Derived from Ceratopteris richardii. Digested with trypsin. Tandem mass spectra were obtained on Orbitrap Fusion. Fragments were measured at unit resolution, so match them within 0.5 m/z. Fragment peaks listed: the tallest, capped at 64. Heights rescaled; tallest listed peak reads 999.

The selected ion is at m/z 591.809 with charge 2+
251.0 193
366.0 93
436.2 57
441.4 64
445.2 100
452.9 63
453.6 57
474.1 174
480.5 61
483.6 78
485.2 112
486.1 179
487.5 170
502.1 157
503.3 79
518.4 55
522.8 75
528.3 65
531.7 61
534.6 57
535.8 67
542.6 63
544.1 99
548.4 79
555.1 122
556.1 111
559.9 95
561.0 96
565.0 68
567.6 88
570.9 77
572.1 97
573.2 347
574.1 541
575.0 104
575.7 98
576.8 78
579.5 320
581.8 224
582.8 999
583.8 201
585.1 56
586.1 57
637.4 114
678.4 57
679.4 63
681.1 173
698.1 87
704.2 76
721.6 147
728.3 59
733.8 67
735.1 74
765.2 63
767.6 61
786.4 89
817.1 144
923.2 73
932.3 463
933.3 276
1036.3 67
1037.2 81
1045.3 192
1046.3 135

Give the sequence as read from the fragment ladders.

Charge 2+ and m/z 591.809 put the neutral mass of the precursor at 1181.603 Da.

With water plus a proton (19.018) as the starting point, the y ladder from the C-terminus reads:
y? 502.1: +483.1 = a gap (residues unknown)
y? 704.2: +202.1 = a mass that would fit A + M, or D + S, or T + T
y? 817.1: +112.9 = L/I
y? 932.3: +115.2 = D
y? 1045.3: +113.0 = L/I
From: last y ion; to: whole peptide (MH+); difference: 137.3 = H

b series read N-terminus first; origin at a proton (1.007):
b2 251.0: +250.0 = a mass that would fit H + L/I, or S + Y
b3 366.0: +115.0 = D
b? 681.1: +315.1 = a mass that would fit E + W
b? 923.2: +242.1 = a mass that would fit E + L/I, or K/Q + N
b? 1036.3: +113.1 = L/I
Step from the final b ion to the whole peptide (MH+ - H2O): 128.3 = K/Q

Together the steps give HLDL(202.1 Da)(242.1 Da)L(K/Q), with each open stretch written as its mass. L is written for L/I.

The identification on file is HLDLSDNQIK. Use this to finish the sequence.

SD accounts for the 202.1 gap (calc. 202.059).
NQ accounts for the 242.1 gap (calc. 242.102).
The whole peptide comes to 1181.604 Da, against 1181.603 measured.

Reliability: near certain
Identified fragments: 251.0 = b2 | 366.0 = b3 | 502.1 = y4 | 582.8 = parent-H2O++ | 681.1 = b6 | 704.2 = y6 | 817.1 = y7 | 923.2 = b8 | 932.3 = y8 | 933.3 = y8 iso1 | 1036.3 = b9 | 1045.3 = y9 | 1046.3 = y9 iso1